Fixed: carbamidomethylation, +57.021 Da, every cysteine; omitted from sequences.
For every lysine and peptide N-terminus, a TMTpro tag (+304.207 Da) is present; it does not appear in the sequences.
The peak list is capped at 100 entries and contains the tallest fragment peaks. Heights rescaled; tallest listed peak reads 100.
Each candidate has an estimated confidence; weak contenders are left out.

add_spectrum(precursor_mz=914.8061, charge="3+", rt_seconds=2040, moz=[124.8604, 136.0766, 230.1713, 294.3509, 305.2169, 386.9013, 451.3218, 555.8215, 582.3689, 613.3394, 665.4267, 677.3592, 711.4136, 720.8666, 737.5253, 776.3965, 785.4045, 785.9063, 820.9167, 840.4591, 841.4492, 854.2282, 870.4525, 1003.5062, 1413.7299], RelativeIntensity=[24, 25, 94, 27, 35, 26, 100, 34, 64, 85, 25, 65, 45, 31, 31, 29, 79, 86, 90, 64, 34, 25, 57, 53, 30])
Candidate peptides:
- KEEDDQSEAVYEEMK: 0.99
Theoretical neutral mass: 2741.3887 Da | Matched intensity: 77% | Bond coverage: 12 of 14 | From protein: Neuronal tyrosine-phosphorylated phosphoinositide-3-kinase adapter 2 (Nyap2, Q8BM65) | Residues: 290-304 | Protein's organism: Mus musculus | Observed mass: 2741.396 Da
What each peak is:
| m/z | ion |
|---|---|
| 451.3218 | y1 +K |
| 582.3689 | y2 +M |
| 711.4136 | y3 +E |
| 840.4591 | y4 +E |
| 1003.5062 | y5 +Y |
| 737.5253 | b1 +K |
| 555.8215 | b4++ +EED |
| 613.3394 | b5++ +D |
| 677.3592 | b6++ +Q |
| 720.8666 | b7++ +S |
| 785.4045 | b8++ +E |
| 820.9167 | b9++ +A |
| 870.4525 | b10++ +V |
| 776.3965 | b8-H2O++ |
| 136.0766 | imm Y |
| 305.2169 | cleaved tag |
| 785.9063 | b8++ 13C |

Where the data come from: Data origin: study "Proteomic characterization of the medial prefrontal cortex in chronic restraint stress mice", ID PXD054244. The origin of the sample is Mus musculus. Sample details: material: medial prefrontal cortex. The sample was digested using trypsin. These spectra were measured on Orbitrap Fusion Lumos.